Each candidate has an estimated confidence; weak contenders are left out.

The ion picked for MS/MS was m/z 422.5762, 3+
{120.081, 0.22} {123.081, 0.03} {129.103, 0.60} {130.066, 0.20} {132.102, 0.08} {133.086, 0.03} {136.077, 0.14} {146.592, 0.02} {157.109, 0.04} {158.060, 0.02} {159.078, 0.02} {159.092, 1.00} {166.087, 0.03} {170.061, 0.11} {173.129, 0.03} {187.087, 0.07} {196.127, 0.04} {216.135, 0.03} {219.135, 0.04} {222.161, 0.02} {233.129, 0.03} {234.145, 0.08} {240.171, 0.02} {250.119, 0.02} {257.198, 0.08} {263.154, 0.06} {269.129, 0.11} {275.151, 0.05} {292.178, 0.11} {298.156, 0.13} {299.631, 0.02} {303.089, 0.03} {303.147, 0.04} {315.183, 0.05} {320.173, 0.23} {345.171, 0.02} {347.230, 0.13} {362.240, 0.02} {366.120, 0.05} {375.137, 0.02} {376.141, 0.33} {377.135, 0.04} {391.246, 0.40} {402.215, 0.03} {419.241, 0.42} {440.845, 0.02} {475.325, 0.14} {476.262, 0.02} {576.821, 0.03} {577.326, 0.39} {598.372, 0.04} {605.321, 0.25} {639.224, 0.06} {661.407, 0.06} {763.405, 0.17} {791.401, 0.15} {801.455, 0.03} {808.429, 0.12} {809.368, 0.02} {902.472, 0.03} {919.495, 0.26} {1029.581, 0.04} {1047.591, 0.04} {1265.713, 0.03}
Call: RYVWWKKSL (secure)
PTMs: none; Formula: C63H92N16O12; Theoretical neutral mass: 1264.7081 Da; Error: -1.0 ppm; Intensity explained: 60%; Bonds covered: 7 of 8; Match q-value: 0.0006; Taxon: Homo sapiens; Order taken from the database: R1-Y2
Marked peaks:
{120.081, 0.22} [none] {123.081, 0.03} [none] {129.103, 0.60} [none] {130.066, 0.20} [none] {132.102, 0.08} [y1] {133.086, 0.03} [none] {136.077, 0.14} [imm Y] {146.592, 0.02} [none] {157.109, 0.04} [none] {158.060, 0.02} [none] {159.078, 0.02} [none] {159.092, 1.00} [imm W] {166.087, 0.03} [none] {170.061, 0.11} [none] {173.129, 0.03} [none] {187.087, 0.07} [none] {196.127, 0.04} [none] {216.135, 0.03} [internal KS] {219.135, 0.04} [y2] {222.161, 0.02} [none] {233.129, 0.03} [none] {234.145, 0.08} [none] {240.171, 0.02} [none] {250.119, 0.02} [none] {257.198, 0.08} [internal KK] {263.154, 0.06} [none] {269.129, 0.11} [none] {275.151, 0.05} [none] {292.178, 0.11} [a2] {298.156, 0.13} [none] {299.631, 0.02} [none] {303.089, 0.03} [none] {303.147, 0.04} [b2-NH3] {315.183, 0.05} [internal WK] {320.173, 0.23} [b2] {345.171, 0.02} [none] {347.230, 0.13} [y3] {362.240, 0.02} [none] {366.120, 0.05} [none] {375.137, 0.02} [none] {376.141, 0.33} [none] {377.135, 0.04} [none] {391.246, 0.40} [a3] {402.215, 0.03} [b3-NH3] {419.241, 0.42} [b3] {440.845, 0.02} [none] {475.325, 0.14} [y4] {476.262, 0.02} [none] {576.821, 0.03} [none] {577.326, 0.39} [a4] {598.372, 0.04} [none] {605.321, 0.25} [b4] {639.224, 0.06} [none] {661.407, 0.06} [y5] {763.405, 0.17} [a5] {791.401, 0.15} [b5] {801.455, 0.03} [none] {808.429, 0.12} [none] {809.368, 0.02} [none] {902.472, 0.03} [b6-NH3] {919.495, 0.26} [b6] {1029.581, 0.04} [b7-H2O] {1047.591, 0.04} [b7] {1265.713, 0.03} [p]

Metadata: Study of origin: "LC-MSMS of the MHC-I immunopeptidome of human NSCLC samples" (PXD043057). The sample was prepared from Homo sapiens. The sample: material: lung tumor tissue; clinical group: non-small cell lung carcinoma; extract: MHC class I immunoprecipitation (W6/32), eluted peptides. The peptides were measured without protease digestion. Recorded on orbitrap.